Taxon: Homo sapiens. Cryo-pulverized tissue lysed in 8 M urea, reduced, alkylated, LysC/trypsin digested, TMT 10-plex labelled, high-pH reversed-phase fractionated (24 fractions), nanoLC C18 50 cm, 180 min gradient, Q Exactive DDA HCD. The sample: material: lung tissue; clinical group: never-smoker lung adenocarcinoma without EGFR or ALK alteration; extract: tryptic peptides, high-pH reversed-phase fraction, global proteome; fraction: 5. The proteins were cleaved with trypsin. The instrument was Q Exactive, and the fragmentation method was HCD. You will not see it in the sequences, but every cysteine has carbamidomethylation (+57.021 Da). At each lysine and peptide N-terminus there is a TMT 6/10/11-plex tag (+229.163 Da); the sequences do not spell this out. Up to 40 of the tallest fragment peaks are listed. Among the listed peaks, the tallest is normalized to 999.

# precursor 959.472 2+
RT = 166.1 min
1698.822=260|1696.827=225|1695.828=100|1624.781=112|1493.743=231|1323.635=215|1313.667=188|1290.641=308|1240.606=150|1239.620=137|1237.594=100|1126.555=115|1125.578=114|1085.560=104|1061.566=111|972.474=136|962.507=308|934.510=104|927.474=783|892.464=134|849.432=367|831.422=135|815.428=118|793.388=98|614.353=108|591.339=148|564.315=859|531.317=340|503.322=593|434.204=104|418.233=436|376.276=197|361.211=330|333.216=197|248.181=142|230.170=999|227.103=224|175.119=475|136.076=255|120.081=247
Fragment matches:
175.12	y1
564.32	y4
793.39	y6
1126.56	y9
1240.61	y10
361.21	b1
418.23	b2
531.32	b3
434.20	y3-NH3
1323.64	y11-CH4SO
1493.74	y13-CH4SO
614.35	b4-CH4SO
815.43	b6-CH4SO
1061.57	b8-CH4SO
1290.64	b10-CH4SO
333.22	a1
503.32	a3
927.47	parent-CH4SO^2
120.08	immonium F
230.17	whole tag
Matches: {"MGIM(ox)NSFVNDIFER": "99%"}
PTMs: oxidation on M4
Matched intensity: 66%
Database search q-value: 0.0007
Peptide ends: one end was not made by the enzyme
Order not fixed by the main ion series: S6-V8, N9-D10, I11-E13